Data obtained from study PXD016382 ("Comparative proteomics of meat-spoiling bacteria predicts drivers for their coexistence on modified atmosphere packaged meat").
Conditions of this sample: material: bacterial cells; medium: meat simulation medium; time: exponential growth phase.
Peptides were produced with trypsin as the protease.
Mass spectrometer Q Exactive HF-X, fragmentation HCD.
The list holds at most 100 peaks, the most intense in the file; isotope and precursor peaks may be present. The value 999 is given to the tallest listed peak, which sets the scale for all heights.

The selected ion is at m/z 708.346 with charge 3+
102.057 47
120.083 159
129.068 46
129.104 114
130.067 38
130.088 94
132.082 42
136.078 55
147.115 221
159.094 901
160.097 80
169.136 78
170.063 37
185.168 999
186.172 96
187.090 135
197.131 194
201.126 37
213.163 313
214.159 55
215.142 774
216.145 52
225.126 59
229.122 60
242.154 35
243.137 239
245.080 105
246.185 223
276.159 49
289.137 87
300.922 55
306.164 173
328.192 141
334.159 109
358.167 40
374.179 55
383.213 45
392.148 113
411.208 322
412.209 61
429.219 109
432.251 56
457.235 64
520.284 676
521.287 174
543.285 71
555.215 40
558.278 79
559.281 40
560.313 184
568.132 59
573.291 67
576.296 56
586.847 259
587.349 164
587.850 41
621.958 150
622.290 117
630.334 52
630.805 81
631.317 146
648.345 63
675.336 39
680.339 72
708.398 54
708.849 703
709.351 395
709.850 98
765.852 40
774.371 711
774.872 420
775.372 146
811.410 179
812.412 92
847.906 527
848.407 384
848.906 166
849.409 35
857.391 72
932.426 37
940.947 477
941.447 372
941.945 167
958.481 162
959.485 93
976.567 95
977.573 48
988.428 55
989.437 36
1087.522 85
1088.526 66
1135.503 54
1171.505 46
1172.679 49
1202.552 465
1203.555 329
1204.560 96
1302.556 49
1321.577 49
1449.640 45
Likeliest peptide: EIWFMGVDRDQADQGEVK (99%)
PTMs: none
Share of listed intensity explained: 49%
Bond coverage: 11 of 17
Protein's organism: Brochothrix thermosphacta
Peaks accounted for: y1 +K at 147.115; y2 +V at 246.185; y4 +GE at 432.251; y5 +Q at 560.313; y6 +D at 675.336; y10²⁺ at 573.291; y11²⁺ +D at 630.805; y12²⁺ +V at 680.339; y14²⁺ +MG at 774.371; y15²⁺ +F at 847.906; y16²⁺ +W at 940.947; b2 +EI at 243.137; b3 +W at 429.219; b4 +F at 576.296; y1-H2O at 129.104; y1-NH3 at 130.088; y5-NH3 at 543.285; y14-NH3²⁺ at 765.852; y16-NH3²⁺ at 932.426; b2-H2O at 225.126; b3-H2O at 411.208; b4-H2O at 558.278; a1 at 102.057; a2 at 215.142; internal EV-CO at 201.126; internal EV at 229.122; internal WF-CO at 306.164; internal WF at 334.159; immonium F at 120.083; immonium W at 159.094; immonium W 13C at 160.097; a2 13C at 216.145; b3-H2O 13C at 412.209; b4-H2O 13C at 559.281; y14²⁺ 13C at 774.872; y14²⁺ 13C2 at 775.372; y15²⁺ 13C at 848.407; y15²⁺ 13C2 at 848.906; y15²⁺ 13C3 at 849.409; y16²⁺ 13C at 941.447; y16²⁺ 13C2 at 941.945
Probable co-eluting peptide: VIDEFYQPFEK (2+), giving b2 at 213.163; y2 at 276.159; b3 at 328.192; b4 at 457.235; y4 at 520.284; y5 at 648.345; y6 at 811.410; y7 at 958.481; y8 at 1087.522; y9 at 1202.552